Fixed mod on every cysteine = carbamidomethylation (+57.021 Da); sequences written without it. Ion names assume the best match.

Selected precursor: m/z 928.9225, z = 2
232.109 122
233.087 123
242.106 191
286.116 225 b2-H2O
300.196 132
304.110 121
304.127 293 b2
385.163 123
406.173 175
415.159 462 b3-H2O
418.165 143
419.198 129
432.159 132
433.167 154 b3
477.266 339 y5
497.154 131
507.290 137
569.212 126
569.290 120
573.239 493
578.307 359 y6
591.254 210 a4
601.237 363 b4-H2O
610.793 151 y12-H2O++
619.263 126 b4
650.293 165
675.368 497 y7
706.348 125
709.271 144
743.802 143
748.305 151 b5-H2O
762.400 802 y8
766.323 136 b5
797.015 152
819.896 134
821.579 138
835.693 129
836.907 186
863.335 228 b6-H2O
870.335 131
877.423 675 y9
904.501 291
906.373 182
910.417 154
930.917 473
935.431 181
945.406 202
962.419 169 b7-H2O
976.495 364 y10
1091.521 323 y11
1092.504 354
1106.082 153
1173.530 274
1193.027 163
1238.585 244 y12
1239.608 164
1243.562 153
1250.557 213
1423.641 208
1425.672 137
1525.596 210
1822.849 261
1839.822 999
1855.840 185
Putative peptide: W(+15.99)TEWFDVDSPTSGSVK (confidence 75%)

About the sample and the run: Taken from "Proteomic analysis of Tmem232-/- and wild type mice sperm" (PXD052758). In terms of species, the sample is from Mus musculus. The digesting enzyme was trypsin. Mass spectrometer used: timsTOF Pro. Peaks come from MaxQuant's processed lists, in which most multiply charged fragments are given as 1+.